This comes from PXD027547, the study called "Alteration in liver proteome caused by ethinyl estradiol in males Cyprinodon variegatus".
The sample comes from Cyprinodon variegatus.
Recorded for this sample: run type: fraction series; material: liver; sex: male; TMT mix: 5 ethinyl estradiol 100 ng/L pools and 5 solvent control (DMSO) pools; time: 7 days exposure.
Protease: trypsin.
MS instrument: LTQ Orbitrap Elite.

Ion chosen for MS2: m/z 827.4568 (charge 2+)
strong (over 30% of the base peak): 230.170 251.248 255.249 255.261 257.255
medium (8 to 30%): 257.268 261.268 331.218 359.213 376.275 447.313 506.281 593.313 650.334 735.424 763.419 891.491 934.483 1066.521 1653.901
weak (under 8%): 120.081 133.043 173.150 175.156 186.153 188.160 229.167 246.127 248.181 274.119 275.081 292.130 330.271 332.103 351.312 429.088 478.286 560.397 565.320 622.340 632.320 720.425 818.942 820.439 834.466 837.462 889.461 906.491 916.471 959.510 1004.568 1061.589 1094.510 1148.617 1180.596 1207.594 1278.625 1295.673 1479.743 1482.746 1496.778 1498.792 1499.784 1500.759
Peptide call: [+229.1629]-EFSGLGNC[+57.0215]LAK[+229.1629] (prob. 0.99)
Modified residues: a TMT 6/10/11-plex tag on the N-terminus, carbamidomethylation on C8 and a TMT 6/10/11-plex tag on K11
Calculated mass: 1652.8962 Da
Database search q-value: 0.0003
Measured neutral mass: 1652.899 Da
Order taken from the database: none
Fragment matches:
mz,ion
120.081,imm F
133.043,imm C(cam)
230.170,cleaved tag
274.119,internal FSG-H2O
292.130,internal FSG
331.218,a1+
332.103,internal GNC[+57.0215]
359.213,b1+
376.275,y1+
447.313,y2+
478.286,a2+
506.281,b2+
560.397,y3+
565.320,a3+
593.313,b3+
622.340,a4+
632.320,b4-H2O+
650.334,b4+
720.425,y4+
735.424,a5+
763.419,b5+
818.942,p-NH3++
820.439,b6+
834.466,y5+
891.491,y6+
906.491,a7+
916.471,b7-H2O+
934.483,b7+
1004.568,y7+
1061.589,y8+
1066.521,a8+
1094.510,b8+
1148.617,y9+
1207.594,b9+
1278.625,b10+
1653.901,p+